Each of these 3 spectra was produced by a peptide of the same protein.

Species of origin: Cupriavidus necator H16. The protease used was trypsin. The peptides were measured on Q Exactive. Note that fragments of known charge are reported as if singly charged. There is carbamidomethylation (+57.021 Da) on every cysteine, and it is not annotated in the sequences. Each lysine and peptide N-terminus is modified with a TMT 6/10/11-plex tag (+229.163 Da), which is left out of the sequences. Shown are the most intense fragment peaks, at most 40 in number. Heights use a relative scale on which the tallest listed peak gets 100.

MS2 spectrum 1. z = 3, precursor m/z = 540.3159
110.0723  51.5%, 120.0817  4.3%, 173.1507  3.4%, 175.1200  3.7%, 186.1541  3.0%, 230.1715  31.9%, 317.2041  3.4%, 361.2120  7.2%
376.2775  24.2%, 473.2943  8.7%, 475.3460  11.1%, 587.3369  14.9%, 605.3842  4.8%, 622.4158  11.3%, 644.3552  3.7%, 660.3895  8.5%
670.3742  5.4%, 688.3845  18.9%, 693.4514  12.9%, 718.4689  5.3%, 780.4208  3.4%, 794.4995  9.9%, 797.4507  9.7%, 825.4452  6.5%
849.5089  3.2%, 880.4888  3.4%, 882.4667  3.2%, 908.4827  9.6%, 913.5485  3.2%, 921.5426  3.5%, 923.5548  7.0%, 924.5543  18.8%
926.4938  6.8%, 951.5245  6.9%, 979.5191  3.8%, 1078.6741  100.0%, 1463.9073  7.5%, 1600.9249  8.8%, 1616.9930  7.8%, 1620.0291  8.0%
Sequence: SVGNTHTAFVK
Confidence: 0.99
Peak identities:
110.0723  51.5% imm. H, 120.0817  4.3% imm. F, 173.1507  3.4% ?, 175.1200  3.7% ?, 186.1541  3.0% ?, 230.1715  31.9% cleaved tag, 317.2041  3.4% b1, 361.2120  7.2% ?
376.2775  24.2% y1, 473.2943  8.7% b3, 475.3460  11.1% y2, 587.3369  14.9% b4, 605.3842  4.8% y3-NH3, 622.4158  11.3% y3, 644.3552  3.7% ?, 660.3895  8.5% a5
670.3742  5.4% b5-H2O, 688.3845  18.9% b5, 693.4514  12.9% y4, 718.4689  5.3% ?, 780.4208  3.4% ?, 794.4995  9.9% y5, 797.4507  9.7% a6, 825.4452  6.5% b6
849.5089  3.2% ?, 880.4888  3.4% ?, 882.4667  3.2% ?, 908.4827  9.6% b7-H2O, 913.5485  3.2% y6-H2O, 921.5426  3.5% ?, 923.5548  7.0% ?, 924.5543  18.8% ?
926.4938  6.8% b7, 951.5245  6.9% ?, 979.5191  3.8% b8-H2O, 1078.6741  100.0% ?, 1463.9073  7.5% ?, 1600.9249  8.8% ?, 1616.9930  7.8% ?, 1620.0291  8.0% ?

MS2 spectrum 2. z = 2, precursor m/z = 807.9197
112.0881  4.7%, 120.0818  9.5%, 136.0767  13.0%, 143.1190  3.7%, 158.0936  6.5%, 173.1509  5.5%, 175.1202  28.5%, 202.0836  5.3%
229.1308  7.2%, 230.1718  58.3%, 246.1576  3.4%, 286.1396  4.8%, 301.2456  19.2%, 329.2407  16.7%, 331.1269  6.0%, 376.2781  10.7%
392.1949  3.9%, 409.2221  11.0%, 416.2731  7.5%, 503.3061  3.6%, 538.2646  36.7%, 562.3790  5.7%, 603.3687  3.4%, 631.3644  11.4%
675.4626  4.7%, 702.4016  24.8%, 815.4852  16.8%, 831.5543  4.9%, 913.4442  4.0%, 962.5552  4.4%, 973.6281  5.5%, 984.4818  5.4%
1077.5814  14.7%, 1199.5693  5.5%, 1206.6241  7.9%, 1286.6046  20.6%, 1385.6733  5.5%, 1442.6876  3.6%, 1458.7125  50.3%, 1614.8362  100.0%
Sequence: VSSQALFDEYAR
Confidence: 0.99
Peak identities:
112.0881  4.7% imm. R-NH3, 120.0818  9.5% imm. F, 136.0767  13.0% imm. Y, 143.1190  3.7% ?, 158.0936  6.5% y1-NH3, 173.1509  5.5% ?, 175.1202  28.5% y1, 202.0836  5.3% ?
229.1308  7.2% y2-NH3, 230.1718  58.3% cleaved tag, 246.1576  3.4% y2, 286.1396  4.8% ?, 301.2456  19.2% a1, 329.2407  16.7% b1, 331.1269  6.0% ?, 376.2781  10.7% ?
392.1949  3.9% y3-NH3, 409.2221  11.0% y3, 416.2731  7.5% b2, 503.3061  3.6% b3, 538.2646  36.7% y4, 562.3790  5.7% ?, 603.3687  3.4% a4, 631.3644  11.4% b4
675.4626  4.7% ?, 702.4016  24.8% b5, 815.4852  16.8% b6, 831.5543  4.9% ?, 913.4442  4.0% y7, 962.5552  4.4% b7, 973.6281  5.5% ?, 984.4818  5.4% y8
1077.5814  14.7% b8, 1199.5693  5.5% y10, 1206.6241  7.9% b9, 1286.6046  20.6% y11, 1385.6733  5.5% ?, 1442.6876  3.6% ?, 1458.7125  50.3% ?, 1614.8362  100.0% precursor

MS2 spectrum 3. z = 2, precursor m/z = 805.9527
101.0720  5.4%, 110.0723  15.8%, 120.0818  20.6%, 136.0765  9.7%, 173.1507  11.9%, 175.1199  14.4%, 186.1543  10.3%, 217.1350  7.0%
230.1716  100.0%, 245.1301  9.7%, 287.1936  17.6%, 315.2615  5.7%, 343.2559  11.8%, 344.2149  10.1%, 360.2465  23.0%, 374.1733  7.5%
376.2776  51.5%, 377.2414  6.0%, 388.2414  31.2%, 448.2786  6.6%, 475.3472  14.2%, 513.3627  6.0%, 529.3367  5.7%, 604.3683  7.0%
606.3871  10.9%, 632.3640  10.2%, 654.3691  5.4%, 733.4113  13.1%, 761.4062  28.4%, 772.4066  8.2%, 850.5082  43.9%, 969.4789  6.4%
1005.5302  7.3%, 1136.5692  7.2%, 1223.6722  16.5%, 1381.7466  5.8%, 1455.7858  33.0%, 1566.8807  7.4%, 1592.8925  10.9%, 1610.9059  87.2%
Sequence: GTPFEPFMVK
Confidence: 0.99
Peak identities:
101.0720  5.4% ?, 110.0723  15.8% ?, 120.0818  20.6% imm. F, 136.0765  9.7% ?, 173.1507  11.9% ?, 175.1199  14.4% ?, 186.1543  10.3% ?, 217.1350  7.0% ?
230.1716  100.0% cleaved tag, 245.1301  9.7% ?, 287.1936  17.6% b1, 315.2615  5.7% ?, 343.2559  11.8% ?, 344.2149  10.1% ?, 360.2465  23.0% a2, 374.1733  7.5% PFE internal
376.2776  51.5% y1, 377.2414  6.0% ?, 388.2414  31.2% b2, 448.2786  6.6% ?, 475.3472  14.2% y2, 513.3627  6.0% ?, 529.3367  5.7% ?, 604.3683  7.0% a4
606.3871  10.9% y3, 632.3640  10.2% b4, 654.3691  5.4% ?, 733.4113  13.1% a5, 761.4062  28.4% b5, 772.4066  8.2% ?, 850.5082  43.9% y5, 969.4789  6.4% ?
1005.5302  7.3% b7, 1136.5692  7.2% b8, 1223.6722  16.5% y8, 1381.7466  5.8% ?, 1455.7858  33.0% ?, 1566.8807  7.4% ?, 1592.8925  10.9% ?, 1610.9059  87.2% precursor

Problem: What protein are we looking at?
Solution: Aerobic-type carbon monoxide dehydrogenase homolog, large subunit (coxL2, Q0KDS2).

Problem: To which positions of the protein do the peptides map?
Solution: VSSQALFDEYAR (315-326), GTPFEPFMVK (502-511), SVGNTHTAFVK (549-559).

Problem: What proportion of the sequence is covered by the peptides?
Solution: Coverage by residue: 33 of 752 (4%).